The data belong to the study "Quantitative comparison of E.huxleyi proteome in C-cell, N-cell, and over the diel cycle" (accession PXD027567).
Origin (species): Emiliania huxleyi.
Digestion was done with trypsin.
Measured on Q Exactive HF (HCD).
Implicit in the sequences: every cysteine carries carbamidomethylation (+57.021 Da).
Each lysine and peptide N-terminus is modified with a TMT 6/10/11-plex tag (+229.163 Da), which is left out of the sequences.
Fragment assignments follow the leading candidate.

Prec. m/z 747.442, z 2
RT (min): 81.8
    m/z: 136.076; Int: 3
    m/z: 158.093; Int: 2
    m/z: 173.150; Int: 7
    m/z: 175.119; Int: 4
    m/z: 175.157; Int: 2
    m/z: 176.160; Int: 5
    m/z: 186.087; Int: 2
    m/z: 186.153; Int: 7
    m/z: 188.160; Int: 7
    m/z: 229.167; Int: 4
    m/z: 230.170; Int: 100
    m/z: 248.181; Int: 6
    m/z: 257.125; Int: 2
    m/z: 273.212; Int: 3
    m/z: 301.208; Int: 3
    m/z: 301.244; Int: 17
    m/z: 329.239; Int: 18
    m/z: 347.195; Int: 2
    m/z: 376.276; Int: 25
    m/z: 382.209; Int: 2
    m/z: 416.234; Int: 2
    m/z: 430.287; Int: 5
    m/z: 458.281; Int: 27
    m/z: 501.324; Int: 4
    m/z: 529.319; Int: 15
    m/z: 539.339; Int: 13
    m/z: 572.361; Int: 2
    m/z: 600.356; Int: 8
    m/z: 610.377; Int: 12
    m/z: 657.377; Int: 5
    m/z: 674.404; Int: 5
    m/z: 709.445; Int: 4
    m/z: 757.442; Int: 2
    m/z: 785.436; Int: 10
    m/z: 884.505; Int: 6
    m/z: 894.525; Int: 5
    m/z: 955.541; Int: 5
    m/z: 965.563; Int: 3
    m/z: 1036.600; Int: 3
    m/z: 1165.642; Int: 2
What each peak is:
| m/z | ion |
|---|---|
| 376.276 | y1 |
| 539.339 | y2 |
| 610.377 | y3 |
| 709.445 | y4 |
| 894.525 | y6 |
| 965.563 | y7 |
| 1036.600 | y8 |
| 1165.642 | y9 |
| 329.239 | b1 |
| 458.281 | b2 |
| 529.319 | b3 |
| 600.356 | b4 |
| 657.377 | b5 |
| 785.436 | b6 |
| 884.505 | b7 |
| 955.541 | b8 |
| 301.244 | a1 |
| 430.287 | a2 |
| 501.324 | a3 |
| 572.361 | a4 |
| 757.442 | a6 |
| 158.093 | internal GQ-28 |
| 186.087 | internal GQ |
| 257.125 | internal AGQ |
| 136.076 | imm. Y |
| 230.170 | tag ion |
Candidates:
- VEAAGQVAYK 0.99
Modified residues: only the fixed ones; Molecular formula: C62[13C]8H114N14[15N]2O19; Monoisotopic mass: 1492.8655 Da; Explained intensity: 84%; Bond coverage: 9 of 9; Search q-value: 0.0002; Precursor neutral mass: 1492.869 Da